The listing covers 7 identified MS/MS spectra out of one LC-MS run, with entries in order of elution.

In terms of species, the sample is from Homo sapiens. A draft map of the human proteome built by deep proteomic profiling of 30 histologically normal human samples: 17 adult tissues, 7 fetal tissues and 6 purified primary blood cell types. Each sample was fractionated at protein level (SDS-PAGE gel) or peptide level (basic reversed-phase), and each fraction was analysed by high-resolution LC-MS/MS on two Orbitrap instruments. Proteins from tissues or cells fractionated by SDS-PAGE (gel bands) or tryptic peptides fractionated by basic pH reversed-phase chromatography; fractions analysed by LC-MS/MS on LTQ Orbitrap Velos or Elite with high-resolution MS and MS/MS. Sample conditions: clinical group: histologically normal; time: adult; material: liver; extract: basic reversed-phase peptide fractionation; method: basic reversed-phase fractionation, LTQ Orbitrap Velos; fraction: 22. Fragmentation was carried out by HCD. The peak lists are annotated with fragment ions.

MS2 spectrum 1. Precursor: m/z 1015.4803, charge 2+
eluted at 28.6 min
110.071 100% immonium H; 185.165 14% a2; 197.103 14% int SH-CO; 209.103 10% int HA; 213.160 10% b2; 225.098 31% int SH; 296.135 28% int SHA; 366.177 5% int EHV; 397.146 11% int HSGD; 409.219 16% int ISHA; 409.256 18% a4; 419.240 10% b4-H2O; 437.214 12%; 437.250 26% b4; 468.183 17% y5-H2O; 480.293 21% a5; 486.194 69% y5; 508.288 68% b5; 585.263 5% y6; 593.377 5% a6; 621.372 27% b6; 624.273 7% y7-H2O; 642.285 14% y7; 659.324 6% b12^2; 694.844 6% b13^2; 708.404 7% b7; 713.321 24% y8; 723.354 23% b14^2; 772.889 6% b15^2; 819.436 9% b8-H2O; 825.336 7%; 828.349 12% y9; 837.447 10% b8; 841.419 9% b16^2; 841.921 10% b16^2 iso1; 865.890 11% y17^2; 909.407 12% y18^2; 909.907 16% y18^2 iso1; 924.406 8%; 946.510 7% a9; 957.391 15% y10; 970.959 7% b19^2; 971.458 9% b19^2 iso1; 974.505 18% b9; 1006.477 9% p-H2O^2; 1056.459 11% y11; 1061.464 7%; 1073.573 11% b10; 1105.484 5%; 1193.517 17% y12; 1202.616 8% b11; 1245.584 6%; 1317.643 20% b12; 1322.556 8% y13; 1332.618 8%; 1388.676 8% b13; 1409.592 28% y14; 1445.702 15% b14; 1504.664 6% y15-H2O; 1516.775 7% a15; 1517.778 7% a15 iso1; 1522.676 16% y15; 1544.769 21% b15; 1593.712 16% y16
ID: VISHAISEHVEDAGVHSGDA
Chance of being right: 99%

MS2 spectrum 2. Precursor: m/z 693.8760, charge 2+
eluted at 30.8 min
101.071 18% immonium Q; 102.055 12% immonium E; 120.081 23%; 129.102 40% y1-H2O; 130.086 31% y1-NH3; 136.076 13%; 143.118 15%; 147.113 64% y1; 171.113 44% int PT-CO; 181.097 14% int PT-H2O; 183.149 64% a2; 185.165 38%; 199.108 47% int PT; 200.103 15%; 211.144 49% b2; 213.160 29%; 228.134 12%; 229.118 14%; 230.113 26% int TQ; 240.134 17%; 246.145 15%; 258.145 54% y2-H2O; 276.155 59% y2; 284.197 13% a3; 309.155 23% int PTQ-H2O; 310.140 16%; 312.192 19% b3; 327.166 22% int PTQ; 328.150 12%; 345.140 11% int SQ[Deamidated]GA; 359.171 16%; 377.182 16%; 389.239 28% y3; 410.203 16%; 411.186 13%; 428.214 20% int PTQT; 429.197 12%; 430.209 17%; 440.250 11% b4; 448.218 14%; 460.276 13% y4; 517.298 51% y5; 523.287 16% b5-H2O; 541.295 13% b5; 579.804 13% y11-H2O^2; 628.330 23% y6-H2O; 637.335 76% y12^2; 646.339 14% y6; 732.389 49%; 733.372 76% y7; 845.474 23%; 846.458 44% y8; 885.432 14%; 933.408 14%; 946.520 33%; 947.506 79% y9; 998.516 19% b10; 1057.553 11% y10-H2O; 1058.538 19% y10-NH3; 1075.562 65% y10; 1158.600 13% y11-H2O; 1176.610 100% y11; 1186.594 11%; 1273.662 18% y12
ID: LPTQTISQ[Deamidated]GAIEK
Chance of being right: 99%

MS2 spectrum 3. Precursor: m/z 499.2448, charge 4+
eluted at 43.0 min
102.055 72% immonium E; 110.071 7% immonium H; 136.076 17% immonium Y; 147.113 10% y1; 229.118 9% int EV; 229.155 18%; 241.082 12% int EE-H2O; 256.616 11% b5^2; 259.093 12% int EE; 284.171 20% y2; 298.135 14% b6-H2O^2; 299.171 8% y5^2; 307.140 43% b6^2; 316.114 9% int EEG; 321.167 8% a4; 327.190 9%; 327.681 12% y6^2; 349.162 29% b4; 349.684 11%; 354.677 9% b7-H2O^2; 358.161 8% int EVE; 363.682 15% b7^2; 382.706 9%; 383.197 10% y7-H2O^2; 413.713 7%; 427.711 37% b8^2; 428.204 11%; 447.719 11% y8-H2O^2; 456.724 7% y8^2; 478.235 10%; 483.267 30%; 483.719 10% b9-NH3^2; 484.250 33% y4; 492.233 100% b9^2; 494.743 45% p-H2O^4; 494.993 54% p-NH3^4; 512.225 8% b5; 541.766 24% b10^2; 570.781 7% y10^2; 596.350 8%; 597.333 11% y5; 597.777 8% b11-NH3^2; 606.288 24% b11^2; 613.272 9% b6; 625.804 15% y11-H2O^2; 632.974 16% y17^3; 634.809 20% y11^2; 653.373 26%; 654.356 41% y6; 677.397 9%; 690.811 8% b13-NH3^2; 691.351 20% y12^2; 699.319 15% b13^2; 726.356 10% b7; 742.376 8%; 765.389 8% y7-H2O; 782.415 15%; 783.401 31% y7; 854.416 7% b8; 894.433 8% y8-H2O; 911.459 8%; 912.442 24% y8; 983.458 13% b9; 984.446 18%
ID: PGGHYTLQEVEEGLAQ[Deamidated]HK
Chance of being right: 99%

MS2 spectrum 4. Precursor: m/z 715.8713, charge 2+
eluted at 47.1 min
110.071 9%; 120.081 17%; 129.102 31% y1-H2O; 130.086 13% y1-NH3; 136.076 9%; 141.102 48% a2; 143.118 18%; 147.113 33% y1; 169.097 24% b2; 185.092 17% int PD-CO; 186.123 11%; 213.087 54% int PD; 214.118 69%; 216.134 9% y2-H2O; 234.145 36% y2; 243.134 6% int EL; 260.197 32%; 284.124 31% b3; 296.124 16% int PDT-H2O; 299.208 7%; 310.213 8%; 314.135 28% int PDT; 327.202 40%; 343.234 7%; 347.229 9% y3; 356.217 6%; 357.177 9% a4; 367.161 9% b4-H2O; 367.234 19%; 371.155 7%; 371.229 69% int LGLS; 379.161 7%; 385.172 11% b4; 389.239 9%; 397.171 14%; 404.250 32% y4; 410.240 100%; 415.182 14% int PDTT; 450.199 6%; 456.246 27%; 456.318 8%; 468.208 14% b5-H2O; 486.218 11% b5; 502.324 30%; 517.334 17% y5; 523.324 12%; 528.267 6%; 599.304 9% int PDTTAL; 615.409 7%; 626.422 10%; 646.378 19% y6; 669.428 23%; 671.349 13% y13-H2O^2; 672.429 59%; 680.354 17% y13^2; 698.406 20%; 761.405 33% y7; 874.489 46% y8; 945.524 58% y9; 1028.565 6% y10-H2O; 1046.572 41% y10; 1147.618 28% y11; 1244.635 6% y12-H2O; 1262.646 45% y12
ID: APDTTALDELGLSK
Chance of being right: 99%

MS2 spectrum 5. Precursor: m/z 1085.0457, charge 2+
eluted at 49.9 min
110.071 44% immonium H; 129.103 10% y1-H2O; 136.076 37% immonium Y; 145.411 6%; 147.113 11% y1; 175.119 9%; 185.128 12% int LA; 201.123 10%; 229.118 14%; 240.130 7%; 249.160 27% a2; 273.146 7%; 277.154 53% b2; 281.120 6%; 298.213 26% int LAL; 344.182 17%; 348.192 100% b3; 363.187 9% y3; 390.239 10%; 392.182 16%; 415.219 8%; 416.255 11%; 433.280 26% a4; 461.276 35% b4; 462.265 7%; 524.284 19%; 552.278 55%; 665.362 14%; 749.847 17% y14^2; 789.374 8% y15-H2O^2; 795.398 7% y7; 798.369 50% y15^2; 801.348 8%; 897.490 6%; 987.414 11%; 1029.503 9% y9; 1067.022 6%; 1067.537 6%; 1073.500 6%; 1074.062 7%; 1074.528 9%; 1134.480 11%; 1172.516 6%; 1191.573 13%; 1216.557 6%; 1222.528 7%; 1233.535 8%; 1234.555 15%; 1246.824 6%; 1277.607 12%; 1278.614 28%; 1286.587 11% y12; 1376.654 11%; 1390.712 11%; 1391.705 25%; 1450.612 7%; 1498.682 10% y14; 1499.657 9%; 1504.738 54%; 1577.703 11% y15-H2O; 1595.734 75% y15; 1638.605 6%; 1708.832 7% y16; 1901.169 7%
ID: YLALLPPDAEGPHGQ[Deamidated]FVSEK
Chance of being right: 99%

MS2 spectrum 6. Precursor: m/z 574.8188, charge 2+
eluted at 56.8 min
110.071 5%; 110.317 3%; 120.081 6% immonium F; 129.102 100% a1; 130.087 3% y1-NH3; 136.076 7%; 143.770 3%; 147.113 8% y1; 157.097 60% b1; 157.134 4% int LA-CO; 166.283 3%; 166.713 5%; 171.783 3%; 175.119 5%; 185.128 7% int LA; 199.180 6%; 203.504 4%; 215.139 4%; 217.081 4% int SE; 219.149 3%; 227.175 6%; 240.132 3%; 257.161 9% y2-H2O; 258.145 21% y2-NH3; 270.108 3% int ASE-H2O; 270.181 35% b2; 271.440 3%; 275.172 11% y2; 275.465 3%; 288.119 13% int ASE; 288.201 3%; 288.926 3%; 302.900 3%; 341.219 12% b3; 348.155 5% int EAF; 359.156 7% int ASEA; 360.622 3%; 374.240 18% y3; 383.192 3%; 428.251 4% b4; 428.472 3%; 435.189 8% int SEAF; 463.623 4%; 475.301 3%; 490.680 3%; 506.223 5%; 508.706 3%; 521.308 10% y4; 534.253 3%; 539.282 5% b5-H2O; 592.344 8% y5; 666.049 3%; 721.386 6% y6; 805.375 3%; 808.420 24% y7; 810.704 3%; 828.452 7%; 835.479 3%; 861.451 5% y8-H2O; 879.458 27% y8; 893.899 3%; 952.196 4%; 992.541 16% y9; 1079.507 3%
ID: [Carbamyl]-ILASEAFVQK
Chance of being right: 99%

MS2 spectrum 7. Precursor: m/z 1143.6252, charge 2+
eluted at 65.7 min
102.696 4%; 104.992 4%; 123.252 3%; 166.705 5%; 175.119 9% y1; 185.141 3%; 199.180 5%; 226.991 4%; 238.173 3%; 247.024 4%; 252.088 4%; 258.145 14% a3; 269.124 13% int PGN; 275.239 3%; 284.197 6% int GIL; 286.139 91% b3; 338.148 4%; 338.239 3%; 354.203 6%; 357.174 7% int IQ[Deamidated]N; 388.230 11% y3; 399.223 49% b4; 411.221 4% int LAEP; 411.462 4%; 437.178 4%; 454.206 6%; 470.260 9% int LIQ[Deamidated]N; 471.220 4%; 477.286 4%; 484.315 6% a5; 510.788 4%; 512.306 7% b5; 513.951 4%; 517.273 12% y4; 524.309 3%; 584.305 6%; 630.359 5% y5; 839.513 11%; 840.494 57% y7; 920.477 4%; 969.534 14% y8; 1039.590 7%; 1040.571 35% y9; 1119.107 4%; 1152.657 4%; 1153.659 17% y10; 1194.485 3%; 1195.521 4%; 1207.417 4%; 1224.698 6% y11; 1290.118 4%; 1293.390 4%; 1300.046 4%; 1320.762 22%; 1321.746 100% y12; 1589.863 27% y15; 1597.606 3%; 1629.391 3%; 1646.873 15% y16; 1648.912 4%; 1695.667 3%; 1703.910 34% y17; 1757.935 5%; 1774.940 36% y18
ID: DGILIAGGPGNPALAEPLIQ[Deamidated]NVR
Chance of being right: 98%